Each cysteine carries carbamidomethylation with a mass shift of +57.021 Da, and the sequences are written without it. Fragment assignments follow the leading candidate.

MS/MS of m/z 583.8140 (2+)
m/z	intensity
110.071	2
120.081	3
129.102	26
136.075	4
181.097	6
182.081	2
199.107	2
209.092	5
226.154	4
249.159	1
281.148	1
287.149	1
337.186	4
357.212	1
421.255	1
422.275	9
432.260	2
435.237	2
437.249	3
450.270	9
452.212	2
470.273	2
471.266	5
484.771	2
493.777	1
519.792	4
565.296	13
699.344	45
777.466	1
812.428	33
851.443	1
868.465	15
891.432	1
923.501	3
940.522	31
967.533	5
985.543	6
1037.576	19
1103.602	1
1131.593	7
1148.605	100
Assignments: {"y1 +Y": 182.081, "y2 +V": 281.148, "y3 +R": 437.249, "y5 +DF": 699.344, "y6 +I": 812.428, "y7 +K": 940.522, "y8 +P": 1037.576, "b8": 985.543, "y7-NH3": 923.501, "b2-H2O": 209.092, "b3-H2O": 337.186, "b4-H2O": 450.270, "b5-H2O": 565.296, "b7-H2O": 868.465, "b8-H2O": 967.533, "a2": 199.107, "internal-PK": 226.154, "internal-KID": 357.212, "imm. F": 120.081, "imm. Y": 136.075}
Rank 1: EPKIDFRVY (99%)
Modifications: none
Molecular formula: C55H83N13O15
Monoisotopic mass: 1165.6132 Da
Explained intensity: 54%
Bond coverage: 7 of 8
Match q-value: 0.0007
Source protein: Zinc finger transcription factor Trps1 (TRPS1, Q9UHF7)
Position in protein: 739-747

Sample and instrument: The sample: organism: Homo sapiens infected with Mycobacterium bovis BCG; strain: THP-1; material: macrophage-like cells (PMA-differentiated); treatment: infection with BCG-GFP; extract: HLA class I-bound peptides (W6/32 immunoprecipitation); fraction: pooled even HPLC fractions. Enzyme: none (no digestion step). The instrument was Orbitrap Fusion Lumos.